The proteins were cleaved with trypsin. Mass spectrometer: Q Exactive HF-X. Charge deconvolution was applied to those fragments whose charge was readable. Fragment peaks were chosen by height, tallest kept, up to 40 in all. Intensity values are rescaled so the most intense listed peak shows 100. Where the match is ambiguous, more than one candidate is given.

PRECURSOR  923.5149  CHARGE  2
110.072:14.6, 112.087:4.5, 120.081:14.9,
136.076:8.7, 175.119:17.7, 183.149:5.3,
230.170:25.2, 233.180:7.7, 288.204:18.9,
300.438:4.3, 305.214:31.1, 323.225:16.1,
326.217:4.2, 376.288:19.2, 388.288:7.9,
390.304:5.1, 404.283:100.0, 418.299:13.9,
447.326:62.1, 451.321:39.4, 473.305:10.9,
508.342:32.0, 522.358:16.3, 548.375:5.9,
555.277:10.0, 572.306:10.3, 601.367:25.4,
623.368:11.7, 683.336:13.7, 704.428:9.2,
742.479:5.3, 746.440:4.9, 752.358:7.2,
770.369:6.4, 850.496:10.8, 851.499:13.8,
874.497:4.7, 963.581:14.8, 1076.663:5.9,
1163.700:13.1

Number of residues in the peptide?
11 residues.

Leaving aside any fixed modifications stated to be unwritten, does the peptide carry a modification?
Yes. Modification entry: a TMTpro tag on the N-terminus, trioxidation on C2 and a TMTpro tag on K11.

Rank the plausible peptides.
[+304.2071]-VC[+47.9847]QSLINVEGK[+304.2071]
Reliability: probable, 90%
Other contenders: none close

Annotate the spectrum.
305.21 -> intact tag | 376.29 -> a1 | 404.28 -> b1 | 451.32 -> y1 | 508.34 -> y2 | 555.28 -> b2 | 683.34 -> b3 | 752.36 -> b4-H2O | 770.37 -> b4 | 850.50 -> y5 | 963.58 -> y6 | 1076.66 -> y7 | 1163.70 -> y8

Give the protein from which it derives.
Type 1 phosphatidylinositol 4,5-bisphosphate 4-phosphatase (PIP4P1, Q86T03), residues 86 to 96.

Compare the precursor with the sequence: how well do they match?
The calculated m/z comes out at 923.5154, for an error of -0.6 ppm.

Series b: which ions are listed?
b1, b2, b3 and b4.